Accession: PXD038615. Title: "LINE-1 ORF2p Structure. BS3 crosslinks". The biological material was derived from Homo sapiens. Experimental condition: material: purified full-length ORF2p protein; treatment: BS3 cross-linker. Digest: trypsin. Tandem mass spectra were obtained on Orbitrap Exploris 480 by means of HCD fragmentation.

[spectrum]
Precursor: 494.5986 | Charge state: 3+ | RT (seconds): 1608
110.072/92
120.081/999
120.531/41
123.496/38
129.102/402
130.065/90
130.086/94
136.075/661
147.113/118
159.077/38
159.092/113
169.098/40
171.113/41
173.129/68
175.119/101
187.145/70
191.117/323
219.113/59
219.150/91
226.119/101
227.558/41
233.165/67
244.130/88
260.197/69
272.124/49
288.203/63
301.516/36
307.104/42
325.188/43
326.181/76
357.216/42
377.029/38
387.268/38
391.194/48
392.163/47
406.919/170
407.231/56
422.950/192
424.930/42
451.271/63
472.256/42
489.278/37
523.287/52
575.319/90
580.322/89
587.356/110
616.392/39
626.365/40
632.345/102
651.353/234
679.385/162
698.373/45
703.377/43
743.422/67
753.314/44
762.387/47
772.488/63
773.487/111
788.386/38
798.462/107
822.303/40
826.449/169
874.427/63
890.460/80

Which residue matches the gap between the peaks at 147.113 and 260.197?
That is a gap of 113.084, so it matches leucine or isoleucine (L/I) (residue mass 113.084).

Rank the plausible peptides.
AFDKIQQPFM[Oxidation]LK
Certainty: 99%

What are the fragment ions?
y1	147.11
y2	260.20
y3	407.23
y5	651.35
y5++	326.18
y10++	632.35
b2	219.11
b5	575.32
b6	703.38
y1-H2O	129.10
y1-NH3	130.09
y5-CH4SO	587.36
y6-NH3	762.39
a2	191.12
internal-DKI	357.22
internal-PFM[Oxidation]	392.16
Imm-F	120.08

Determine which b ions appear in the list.
b2, b5 and b6.